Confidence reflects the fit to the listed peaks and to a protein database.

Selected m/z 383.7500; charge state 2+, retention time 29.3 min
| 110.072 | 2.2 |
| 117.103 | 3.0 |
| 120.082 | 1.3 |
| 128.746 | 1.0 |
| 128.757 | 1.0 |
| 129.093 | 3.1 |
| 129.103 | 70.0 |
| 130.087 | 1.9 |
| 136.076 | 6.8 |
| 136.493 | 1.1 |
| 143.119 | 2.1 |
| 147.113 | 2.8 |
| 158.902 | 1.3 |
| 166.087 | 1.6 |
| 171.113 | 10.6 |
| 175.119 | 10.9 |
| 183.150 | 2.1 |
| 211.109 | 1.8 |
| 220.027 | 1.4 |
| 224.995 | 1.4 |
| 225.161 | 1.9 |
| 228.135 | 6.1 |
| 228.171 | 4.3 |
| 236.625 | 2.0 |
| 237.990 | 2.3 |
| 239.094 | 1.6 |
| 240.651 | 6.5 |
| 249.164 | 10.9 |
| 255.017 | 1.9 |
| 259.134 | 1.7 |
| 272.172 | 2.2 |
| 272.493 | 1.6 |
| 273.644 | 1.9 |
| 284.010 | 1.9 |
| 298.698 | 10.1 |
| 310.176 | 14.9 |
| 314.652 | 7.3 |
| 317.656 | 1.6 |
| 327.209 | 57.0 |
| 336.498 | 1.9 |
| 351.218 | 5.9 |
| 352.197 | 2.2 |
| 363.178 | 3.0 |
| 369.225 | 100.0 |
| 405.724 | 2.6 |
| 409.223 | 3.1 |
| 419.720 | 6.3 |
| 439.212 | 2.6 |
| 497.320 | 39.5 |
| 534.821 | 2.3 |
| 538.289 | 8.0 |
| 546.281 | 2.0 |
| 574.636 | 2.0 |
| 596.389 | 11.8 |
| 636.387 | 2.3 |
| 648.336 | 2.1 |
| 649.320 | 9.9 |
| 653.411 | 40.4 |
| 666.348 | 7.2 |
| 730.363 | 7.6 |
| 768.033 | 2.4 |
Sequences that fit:
* IGVKPPR [99%]
Error: -0.9 ppm
Bond coverage: 6 of 6
Protein: Transitional endoplasmic reticulum ATPase (VCP, P55072)
Species: Homo sapiens
Stretches of unproven order: none
What each peak is:
a2 143.119
b2 171.113
y1 175.119
int VK 228.171
y4-NH3++ 240.651
y4++ 249.164
y2 272.172
y5++ 298.698
y6++ 327.209
y3-NH3 352.197
y3 369.225
y4 497.320
y5 596.389
y6-NH3 636.387
y6 653.411

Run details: In terms of species, the sample is from Homo sapiens. Fragmentation | HCD.